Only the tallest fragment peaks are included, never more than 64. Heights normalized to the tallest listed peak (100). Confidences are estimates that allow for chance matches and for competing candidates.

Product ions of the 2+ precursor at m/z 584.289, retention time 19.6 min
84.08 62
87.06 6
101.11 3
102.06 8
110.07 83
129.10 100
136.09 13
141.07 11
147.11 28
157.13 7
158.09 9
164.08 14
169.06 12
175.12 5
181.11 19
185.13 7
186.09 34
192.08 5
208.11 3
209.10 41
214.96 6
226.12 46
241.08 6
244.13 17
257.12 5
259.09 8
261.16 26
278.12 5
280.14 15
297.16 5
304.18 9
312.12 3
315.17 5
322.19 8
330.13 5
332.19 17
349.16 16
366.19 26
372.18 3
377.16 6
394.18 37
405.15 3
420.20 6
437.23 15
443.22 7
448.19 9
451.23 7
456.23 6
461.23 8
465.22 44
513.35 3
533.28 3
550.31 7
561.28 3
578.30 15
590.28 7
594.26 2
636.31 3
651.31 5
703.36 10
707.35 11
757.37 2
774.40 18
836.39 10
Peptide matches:
1) ANAHAIEEANK, 99%
Bonds covered: 9 of 10 | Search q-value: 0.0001 | Protein: Gamma-glutamyl phosphate reductase (PRO2, P54885) | Neutral mass: 1166.563 Da | Residues whose order the peaks leave open: A1-N2
What each peak is: {"imm K-NH3": 84.08, "imm N": 87.06, "imm K": 101.11, "imm E": 102.06, "imm H": 110.07, "y1-H2O": 129.10, "y1": 147.11, "internal AI-CO": 157.13, "a2": 158.09, "b2-NH3": 169.06, "internal AH-CO": 181.11, "internal AI": 185.13, "b2": 186.09, "internal AH": 209.10, "internal EE-H2O": 241.08, "y2-NH3": 244.13, "b3": 257.12, "internal EE": 259.09, "y2": 261.16, "internal AHA": 280.14, "internal EEA-H2O": 312.12, "y3-NH3": 315.17, "internal HAI": 322.19, "internal EEA": 330.13, "y3": 332.19, "a4": 366.19, "internal IEE": 372.18, "b4-NH3": 377.16, "b4": 394.18, "a5": 437.23, "internal AIEE": 443.22, "b5-NH3": 448.19, "internal HAIE": 451.23, "y8^2": 456.23, "y4": 461.23, "b5": 465.22, "a6": 550.31, "b6-NH3": 561.28, "b6": 578.30, "y5": 590.28, "y6": 703.36, "b7": 707.35, "y7-NH3": 757.37, "y7": 774.40, "b8": 836.39}

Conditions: Source organism: Saccharomyces cerevisiae. Cells lysed by sonication in ProteaseMAX, reduced, alkylated, trypsin digested, desalted on Oasis HLB. Nano LC C18 (120 min gradient) on Q Exactive HF, DDA top 15. Sample details: medium: YPD. Cleavage enzyme: trypsin. For these measurements the instrument was Q Exactive HF.